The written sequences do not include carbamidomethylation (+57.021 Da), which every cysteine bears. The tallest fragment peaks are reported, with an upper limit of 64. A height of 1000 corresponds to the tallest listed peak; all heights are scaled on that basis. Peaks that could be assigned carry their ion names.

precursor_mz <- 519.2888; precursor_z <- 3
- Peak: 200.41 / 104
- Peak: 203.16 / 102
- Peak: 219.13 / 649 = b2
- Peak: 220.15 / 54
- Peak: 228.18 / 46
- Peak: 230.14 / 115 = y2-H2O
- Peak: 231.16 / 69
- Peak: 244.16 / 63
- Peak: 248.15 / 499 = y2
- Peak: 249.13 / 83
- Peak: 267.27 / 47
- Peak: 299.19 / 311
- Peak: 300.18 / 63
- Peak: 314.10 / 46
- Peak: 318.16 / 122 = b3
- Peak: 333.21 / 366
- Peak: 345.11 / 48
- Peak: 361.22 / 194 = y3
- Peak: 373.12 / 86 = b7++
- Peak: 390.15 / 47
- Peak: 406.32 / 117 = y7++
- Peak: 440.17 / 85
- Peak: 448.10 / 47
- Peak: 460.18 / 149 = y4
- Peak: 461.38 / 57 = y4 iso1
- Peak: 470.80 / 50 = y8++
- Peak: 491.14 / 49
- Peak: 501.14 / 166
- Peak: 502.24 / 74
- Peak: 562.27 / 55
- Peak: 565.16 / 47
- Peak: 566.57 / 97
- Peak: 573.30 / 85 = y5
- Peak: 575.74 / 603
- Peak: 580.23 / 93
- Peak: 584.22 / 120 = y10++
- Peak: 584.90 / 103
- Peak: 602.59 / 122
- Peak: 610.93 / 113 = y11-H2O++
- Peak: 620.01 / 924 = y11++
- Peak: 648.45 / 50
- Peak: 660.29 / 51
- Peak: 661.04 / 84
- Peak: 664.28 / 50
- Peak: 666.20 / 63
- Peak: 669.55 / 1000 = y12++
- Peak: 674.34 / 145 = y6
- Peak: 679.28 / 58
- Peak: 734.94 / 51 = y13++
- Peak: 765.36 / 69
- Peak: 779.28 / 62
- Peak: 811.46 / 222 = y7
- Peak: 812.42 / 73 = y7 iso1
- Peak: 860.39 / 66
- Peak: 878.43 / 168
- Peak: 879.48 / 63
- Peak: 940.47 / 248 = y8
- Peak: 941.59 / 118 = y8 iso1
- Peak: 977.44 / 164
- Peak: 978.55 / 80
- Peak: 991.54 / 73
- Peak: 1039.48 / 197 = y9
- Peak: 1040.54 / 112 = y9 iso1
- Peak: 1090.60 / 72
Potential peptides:
1. SMVAQVEHTIVITK | near certain
Intensity explained: 57%
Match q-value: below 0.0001
Protein match: Methionine aminopeptidase 2 (mapB, O34484)
Residues whose order the peaks leave open: T13-K14

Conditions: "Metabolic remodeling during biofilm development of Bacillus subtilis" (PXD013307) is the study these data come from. This sample is of Bacillus subtilis subsp. subtilis NCIB 3610 = ATCC 6051 = DSM 10 origin. Enzyme used for proteolysis: trypsin. Precursors were fragmented using HCD. Expect fragment mass errors of up to 0.5 m/z.